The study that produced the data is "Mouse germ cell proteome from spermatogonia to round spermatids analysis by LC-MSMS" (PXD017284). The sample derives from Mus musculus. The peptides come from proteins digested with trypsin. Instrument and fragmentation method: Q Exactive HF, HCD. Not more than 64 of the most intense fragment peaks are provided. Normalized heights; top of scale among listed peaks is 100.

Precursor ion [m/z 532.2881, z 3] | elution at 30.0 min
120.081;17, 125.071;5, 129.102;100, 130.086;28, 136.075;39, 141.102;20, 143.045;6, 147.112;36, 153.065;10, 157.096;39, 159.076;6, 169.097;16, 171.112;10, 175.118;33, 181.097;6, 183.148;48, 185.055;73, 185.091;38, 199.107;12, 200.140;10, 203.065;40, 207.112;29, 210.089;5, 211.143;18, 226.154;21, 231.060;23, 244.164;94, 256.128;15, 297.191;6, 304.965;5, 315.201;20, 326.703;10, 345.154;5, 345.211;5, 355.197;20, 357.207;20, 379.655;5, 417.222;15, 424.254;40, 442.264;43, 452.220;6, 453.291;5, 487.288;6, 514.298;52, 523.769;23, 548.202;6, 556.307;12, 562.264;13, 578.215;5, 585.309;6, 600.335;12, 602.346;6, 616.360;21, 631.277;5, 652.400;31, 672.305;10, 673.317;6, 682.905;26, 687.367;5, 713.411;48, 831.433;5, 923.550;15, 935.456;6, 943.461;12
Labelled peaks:
147.112  y1 +K
244.164  y2 +P
345.211  y3 +T
442.264  y4 +P
652.400  y6 +PI
326.703  y6^2
682.905  y12^2
231.060  b2 +DD
943.461  b8
129.102  y1-H2O
130.086  y1-NH3
226.154  y2-H2O
424.254  y4-H2O
203.065  a2
297.191  int. PAK
417.222  int. PYR
453.291  int. RPAK
585.309  int. PYRPA
713.411  int. PYRPAK
136.075  immonium Y
Suggested sequence: DDPYRPAKPIPTPK 90%
Modified residues: none
Mass error: -5.6 ppm
Matched intensity: 47%
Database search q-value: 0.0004
Observed mass: 1593.842 Da
Order not shown by the fragments: P3-K8, P9-I10